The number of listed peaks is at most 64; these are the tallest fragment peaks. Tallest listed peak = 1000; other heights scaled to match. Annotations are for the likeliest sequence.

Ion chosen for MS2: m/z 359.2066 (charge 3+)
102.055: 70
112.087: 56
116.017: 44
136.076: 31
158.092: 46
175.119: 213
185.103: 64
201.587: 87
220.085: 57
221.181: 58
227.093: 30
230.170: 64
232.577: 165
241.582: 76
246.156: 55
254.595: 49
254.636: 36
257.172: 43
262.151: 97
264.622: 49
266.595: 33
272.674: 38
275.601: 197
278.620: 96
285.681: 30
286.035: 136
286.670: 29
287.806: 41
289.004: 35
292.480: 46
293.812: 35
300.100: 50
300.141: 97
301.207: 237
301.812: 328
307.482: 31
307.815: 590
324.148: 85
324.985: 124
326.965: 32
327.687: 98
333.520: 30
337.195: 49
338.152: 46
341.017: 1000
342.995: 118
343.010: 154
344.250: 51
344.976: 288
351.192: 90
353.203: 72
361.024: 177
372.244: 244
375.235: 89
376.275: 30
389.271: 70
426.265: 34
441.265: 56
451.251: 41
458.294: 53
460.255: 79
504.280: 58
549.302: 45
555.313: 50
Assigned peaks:
m/z 175.119: y1
m/z 262.151: y2
m/z 375.235: y3
m/z 504.280: y4
m/z 286.670: b3²⁺
m/z 351.192: b4²⁺
m/z 451.251: b6²⁺
m/z 158.092: y1-NH3
m/z 426.265: b2-NH3
m/z 555.313: b3-NH3
m/z 353.203: p-H2O³⁺
m/z 102.055: imm E
m/z 112.087: imm R-NH3
m/z 230.170: tag ion
Best candidate: (tmt)-RGEEISR
P(correct): 90%
Modified residues: a TMT 6/10/11-plex tag on the N-terminus; Chemical formula: C41[13C]4H79N14[15N]O15; Calculated monoisotopic mass: 1074.5985 Da; Mass error: -0.5 ppm; Explained intensity: 15%; Bonds covered: 4 of 6; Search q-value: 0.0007; Measured neutral mass: 1074.598 Da; Order not shown by the fragments: R1-E3

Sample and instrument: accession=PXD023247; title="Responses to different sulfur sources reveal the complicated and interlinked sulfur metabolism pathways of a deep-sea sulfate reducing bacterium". This one is from Oceanidesulfovibrio marinus. Experimental condition: run type: fraction series; strain: CS1; material: cells. Digest: trypsin. The mass spectrometer used was Q Exactive Plus, with HCD as the fragmentation method.